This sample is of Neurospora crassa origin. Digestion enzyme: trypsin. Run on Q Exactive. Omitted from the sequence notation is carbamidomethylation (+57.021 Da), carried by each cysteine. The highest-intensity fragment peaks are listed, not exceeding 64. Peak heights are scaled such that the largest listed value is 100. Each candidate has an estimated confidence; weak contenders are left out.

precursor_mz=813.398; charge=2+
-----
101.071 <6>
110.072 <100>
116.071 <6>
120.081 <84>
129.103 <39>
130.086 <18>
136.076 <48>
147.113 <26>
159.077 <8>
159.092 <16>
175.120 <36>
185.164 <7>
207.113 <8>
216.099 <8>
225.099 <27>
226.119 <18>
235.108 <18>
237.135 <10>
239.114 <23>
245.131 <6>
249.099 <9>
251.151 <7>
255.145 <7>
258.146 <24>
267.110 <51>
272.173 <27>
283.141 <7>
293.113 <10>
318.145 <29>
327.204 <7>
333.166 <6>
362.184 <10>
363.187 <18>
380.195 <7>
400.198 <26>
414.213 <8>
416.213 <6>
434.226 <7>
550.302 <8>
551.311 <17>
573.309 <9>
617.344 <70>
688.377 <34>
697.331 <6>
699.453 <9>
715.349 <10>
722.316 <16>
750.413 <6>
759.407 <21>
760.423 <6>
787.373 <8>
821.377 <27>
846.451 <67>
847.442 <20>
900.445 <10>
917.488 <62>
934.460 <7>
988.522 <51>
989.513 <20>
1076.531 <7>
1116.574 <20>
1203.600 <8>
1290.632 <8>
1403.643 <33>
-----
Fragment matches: y1 at 175.120, y2 at 272.173, y5 at 617.344, y6 at 688.377, y7 at 759.407, y8 at 846.451, y9 at 917.488, y10 at 988.522, y11 at 1116.574, y12 at 1203.600, y13 at 1290.632, y2-NH3 at 255.145, y9-NH3 at 900.445, b3-H2O at 318.145, imm Q at 101.071, imm F at 120.081
Hits:
- STFSSQAASAAPFTPR	very strong
Modifications: none; Matched intensity: 40%; Backbone bonds with an ion: 11 of 15; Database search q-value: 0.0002